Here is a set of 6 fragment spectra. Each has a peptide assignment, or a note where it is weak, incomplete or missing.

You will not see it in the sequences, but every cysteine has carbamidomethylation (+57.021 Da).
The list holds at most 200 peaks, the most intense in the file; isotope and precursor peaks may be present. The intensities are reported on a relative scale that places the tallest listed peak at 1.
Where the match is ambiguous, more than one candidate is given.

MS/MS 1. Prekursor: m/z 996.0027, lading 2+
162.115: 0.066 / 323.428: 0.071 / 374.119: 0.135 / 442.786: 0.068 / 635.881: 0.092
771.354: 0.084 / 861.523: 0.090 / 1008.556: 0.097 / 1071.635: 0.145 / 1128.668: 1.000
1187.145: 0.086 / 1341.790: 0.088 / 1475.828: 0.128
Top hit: EDEEFNVGPLSILTNSVK
Match probability: 60%
Precursor neutral mass: 1989.991 Da
Fragment matches: {"374.119": "b3", "1071.635": "y10", "1128.668": "y11", "1341.790": "y13"}

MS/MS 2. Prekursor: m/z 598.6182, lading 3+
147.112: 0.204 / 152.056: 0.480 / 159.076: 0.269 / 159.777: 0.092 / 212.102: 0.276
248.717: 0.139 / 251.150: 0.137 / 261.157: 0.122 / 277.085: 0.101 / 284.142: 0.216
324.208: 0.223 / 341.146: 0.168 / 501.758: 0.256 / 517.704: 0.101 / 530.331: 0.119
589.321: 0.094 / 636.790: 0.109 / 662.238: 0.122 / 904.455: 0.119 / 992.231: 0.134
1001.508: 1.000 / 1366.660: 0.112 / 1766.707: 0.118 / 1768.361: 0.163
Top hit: SASSAM(ox)ELPNEMAQALK
Match probability: 90%
PTMs: oxidation on M6
Formula: C73H124N20O28S2
Theoretical neutral mass: 1792.8335 Da
Error: -0.4 ppm
Bonds covered: 5 of 16
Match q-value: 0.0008
Precursor neutral mass: 1792.833 Da
Fragment matches: {"147.112": "y1", "159.076": "b2", "341.146": "int(PNE)", "530.331": "y5", "662.238": "b7-H2O", "904.455": "y8", "1001.508": "y9"}

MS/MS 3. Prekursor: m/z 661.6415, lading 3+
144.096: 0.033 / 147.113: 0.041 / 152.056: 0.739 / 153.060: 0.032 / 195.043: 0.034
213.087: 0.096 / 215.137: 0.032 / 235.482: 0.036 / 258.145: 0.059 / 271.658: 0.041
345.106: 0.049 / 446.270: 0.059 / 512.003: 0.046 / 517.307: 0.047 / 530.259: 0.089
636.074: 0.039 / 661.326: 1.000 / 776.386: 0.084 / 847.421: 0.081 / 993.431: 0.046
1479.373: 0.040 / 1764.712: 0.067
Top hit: LGSYCLTEPDAGSDAASIR
Match probability: 90%
PTMs: only the fixed ones
Formula: C82H131N23O32S
Theoretical neutral mass: 1981.9051 Da
Error: -1.2 ppm
Bonds covered: 6 of 18
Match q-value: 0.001
Precursor neutral mass: 1981.903 Da
Fragment matches: {"258.145": "b3", "446.270": "y4", "517.307": "y5", "530.259": "y11++", "776.386": "y8", "847.421": "y9"}

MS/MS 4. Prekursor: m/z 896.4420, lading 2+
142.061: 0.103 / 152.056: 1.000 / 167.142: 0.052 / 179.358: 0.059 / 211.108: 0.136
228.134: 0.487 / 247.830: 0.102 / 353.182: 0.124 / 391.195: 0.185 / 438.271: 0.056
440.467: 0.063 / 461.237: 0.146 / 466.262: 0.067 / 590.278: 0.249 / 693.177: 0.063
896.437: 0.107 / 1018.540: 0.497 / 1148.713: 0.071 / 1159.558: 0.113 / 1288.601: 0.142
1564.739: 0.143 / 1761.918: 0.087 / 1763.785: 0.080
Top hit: VQYLEDQLNVEGQEK
Match probability: 90%
PTMs: none
Formula: C77H122N20O29
Theoretical neutral mass: 1790.8687 Da
Error: +0.4 ppm
Bonds covered: 6 of 14
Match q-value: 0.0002
Precursor neutral mass: 1790.869 Da
Fragment matches: {"211.108": "b2-NH3", "228.134": "b2", "391.195": "b3", "461.237": "y4", "590.278": "y5", "896.437": "precursor++", "1159.558": "y10", "1288.601": "y11", "1564.739": "y13"}

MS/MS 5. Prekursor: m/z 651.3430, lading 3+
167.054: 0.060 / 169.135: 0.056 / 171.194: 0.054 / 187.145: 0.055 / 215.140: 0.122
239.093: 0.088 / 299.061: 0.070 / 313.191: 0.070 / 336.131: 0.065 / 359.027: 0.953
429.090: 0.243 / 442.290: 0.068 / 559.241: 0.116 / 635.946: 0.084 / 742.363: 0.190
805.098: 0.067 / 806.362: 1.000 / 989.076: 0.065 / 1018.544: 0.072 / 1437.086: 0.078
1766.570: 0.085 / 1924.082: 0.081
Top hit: TLIAQLPVFYPGLM(ox)GCR
Match probability: 60%
Precursor neutral mass: 1951.007 Da
Fragment matches: {"187.145": "a2", "215.140": "b2", "742.363": "y7-CH4SO", "806.362": "y7"}

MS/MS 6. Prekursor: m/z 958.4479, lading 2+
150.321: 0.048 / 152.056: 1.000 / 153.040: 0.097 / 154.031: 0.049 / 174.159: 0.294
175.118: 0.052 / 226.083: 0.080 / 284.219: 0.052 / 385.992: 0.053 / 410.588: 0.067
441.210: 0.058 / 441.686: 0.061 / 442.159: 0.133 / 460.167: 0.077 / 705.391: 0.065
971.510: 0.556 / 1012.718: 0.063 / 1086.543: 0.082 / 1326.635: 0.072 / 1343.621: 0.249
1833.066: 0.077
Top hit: ETNDIQEDPDITEQLR
Match probability: 90%
PTMs: none
Formula: C78H126N22O34
Theoretical neutral mass: 1914.8807 Da
Error: +0.3 ppm
Bonds covered: 5 of 15
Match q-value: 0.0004
Precursor neutral mass: 1914.881 Da
Fragment matches: {"175.118": "y1", "442.159": "b4-H2O", "460.167": "b4", "971.510": "y8", "1086.543": "y9", "1326.635": "y11-NH3", "1343.621": "y11"}

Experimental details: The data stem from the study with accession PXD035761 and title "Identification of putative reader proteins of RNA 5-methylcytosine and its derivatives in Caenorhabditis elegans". Sample origin: Caenorhabditis elegans. RNA pulldown study to find proteins that read 5-methylcytosine (m5C) and its oxidised derivatives (hm5C, hm5Cm, f5C) in C. elegans. Biotinylated RNA baits carrying modified cytosines in single-strand, double-strand and loop contexts were incubated with whole-worm lysates from gravid adults, with beads-only and unmodified-C baits as controls, in biological triplicate. Whole-worm lysate pulldown with biotinylated modified RNA baits; TCEP reduction, iodoacetamide alkylation, Lys-C/trypsin digestion, C18 desalting; nano RP-LC (50 cm EASY-Spray C18, 4 h gradient) on Q Exactive, DDA top-15 HCD; MaxQuant, iBAQ. The protease used was trypsin. Measurements were performed with Q Exactive as the instrument. Multiply charged fragments may be listed at their singly charged m/z, since the data were charge-deconvoluted.